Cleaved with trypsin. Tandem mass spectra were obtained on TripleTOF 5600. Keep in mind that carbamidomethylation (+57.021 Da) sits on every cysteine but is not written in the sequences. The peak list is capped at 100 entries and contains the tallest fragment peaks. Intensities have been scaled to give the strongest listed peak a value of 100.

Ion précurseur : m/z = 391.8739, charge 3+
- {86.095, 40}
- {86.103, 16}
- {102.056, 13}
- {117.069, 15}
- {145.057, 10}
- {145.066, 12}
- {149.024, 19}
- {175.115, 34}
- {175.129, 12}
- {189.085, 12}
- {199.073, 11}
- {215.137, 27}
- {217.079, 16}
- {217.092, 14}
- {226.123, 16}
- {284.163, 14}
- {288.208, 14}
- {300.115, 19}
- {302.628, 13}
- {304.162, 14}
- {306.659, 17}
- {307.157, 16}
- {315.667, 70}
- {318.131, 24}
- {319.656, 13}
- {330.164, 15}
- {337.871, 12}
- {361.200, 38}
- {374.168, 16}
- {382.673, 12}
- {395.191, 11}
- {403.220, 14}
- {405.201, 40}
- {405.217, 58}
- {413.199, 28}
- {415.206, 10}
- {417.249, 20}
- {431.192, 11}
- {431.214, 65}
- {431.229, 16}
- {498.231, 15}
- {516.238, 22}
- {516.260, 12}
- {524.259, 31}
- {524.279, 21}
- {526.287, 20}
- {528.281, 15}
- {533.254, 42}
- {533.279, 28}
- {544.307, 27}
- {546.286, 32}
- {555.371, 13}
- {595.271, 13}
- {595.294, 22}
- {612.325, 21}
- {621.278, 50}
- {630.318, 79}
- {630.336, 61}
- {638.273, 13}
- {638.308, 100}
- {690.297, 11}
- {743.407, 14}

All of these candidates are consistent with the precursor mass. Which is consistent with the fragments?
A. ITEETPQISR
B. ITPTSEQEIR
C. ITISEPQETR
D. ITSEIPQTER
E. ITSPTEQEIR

Candidate D. Matches (b and y ions) = 2 for A, 4 for B, 6 for C, 9 for D and 4 for E.

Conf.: near certain, 99%
Peaks accounted for:
| m/z | ion |
|---|---|
| 630.318 | y5 |
| 315.667 | y5²⁺ |
| 431.214 | b4 |
| 405.217 | y3 |
| 86.095 | immonium L/I |
| 175.115 | y1 |
| 413.199 | b4-H2O |
| 215.137 | b2 |
| 544.307 | b5 |
| 318.131 | internal TSE |
| 516.238 | y4-NH3 |
| 526.287 | b5-H2O |
| 306.659 | y5-H2O²⁺ |
| 330.164 | internal SEI |
| 304.162 | y2 |
| 284.163 | b3-H2O |
| 403.220 | a4 |
| 743.407 | y6 |
| 102.056 | immonium E |